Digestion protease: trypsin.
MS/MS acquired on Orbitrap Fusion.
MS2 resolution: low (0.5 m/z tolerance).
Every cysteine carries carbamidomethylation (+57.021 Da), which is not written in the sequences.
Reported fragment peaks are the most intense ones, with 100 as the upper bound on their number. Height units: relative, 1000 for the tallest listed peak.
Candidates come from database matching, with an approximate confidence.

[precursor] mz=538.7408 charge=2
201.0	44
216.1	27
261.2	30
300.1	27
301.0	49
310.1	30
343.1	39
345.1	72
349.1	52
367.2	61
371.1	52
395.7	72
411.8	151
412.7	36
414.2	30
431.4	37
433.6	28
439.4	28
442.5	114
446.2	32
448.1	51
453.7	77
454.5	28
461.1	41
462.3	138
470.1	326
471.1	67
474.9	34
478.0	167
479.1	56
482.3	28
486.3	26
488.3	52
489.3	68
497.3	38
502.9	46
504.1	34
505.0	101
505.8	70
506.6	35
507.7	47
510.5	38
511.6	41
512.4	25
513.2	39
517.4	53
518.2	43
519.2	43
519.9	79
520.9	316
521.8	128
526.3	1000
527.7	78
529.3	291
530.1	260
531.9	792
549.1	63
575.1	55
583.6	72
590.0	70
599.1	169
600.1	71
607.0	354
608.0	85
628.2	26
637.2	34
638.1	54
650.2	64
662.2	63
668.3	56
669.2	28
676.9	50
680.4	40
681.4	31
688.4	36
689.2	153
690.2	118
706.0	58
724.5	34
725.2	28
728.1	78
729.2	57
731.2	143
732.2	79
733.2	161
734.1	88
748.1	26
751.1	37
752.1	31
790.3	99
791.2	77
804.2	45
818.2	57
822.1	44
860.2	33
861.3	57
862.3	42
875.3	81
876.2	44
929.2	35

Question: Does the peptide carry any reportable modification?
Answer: Modifications to report: none.

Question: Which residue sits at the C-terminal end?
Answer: That is glutamate (E).

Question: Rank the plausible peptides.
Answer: VEAAVEESNE
How sure: 0.99

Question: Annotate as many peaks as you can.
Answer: 349.1 y3, 478.0 y4, 607.0 y5, 300.1 b3, 371.1 b4, 470.1 b5, 599.1 b6, 929.2 b9, 689.2 y6-NH3, 201.0 a2, 343.1 a4, 471.1 b5 M+1, 479.1 y4 M+1, 600.1 b6 M+1, 608.0 y5 M+1

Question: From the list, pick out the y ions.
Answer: y3, y4 and y5.

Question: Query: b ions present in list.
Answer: b3, b4, b5, b6 and b9.

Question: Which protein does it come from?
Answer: PetM of cytochrome b6/f complex subunit 7 (KP509_32G011800, A0A8T2QT78), residues 116 to 125.